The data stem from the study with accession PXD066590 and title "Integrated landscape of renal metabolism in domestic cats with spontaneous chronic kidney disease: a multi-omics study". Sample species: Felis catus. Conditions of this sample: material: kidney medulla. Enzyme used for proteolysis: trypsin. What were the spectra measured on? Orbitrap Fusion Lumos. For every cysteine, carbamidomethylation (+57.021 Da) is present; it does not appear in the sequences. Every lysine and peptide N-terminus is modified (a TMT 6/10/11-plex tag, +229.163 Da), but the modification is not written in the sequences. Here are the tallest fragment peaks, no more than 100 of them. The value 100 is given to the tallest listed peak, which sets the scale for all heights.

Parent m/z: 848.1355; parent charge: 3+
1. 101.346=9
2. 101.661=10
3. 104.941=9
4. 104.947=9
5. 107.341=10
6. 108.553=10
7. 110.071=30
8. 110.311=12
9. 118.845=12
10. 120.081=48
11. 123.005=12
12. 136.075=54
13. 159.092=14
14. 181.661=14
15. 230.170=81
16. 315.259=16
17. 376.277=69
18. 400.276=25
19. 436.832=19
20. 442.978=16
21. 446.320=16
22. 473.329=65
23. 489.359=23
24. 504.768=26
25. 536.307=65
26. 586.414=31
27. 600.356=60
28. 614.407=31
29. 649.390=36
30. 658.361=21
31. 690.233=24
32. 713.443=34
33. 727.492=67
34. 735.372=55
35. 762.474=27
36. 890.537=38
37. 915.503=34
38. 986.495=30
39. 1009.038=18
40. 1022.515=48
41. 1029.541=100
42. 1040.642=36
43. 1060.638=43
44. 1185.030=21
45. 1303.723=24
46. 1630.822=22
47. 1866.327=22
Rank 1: ELQLSDNPLGDAGLQLLCK
Probability correct: 99%
Calculated mass: 2541.3878 Da
Intensity explained: 41%
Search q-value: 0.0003
Residues whose order the peaks leave open: E1-Q3, S5-D6, P8-L9, G10-A12, G13-L14
Matched peaks: 230.170 is whole tag, 376.277 is y1, 536.307 is y2, 600.356 is b3, 649.390 is y3, 713.443 is b4, 762.474 is y4, 890.537 is y5, 915.503 is b6, 1029.541 is b7, 1060.638 is y7, 1303.723 is y10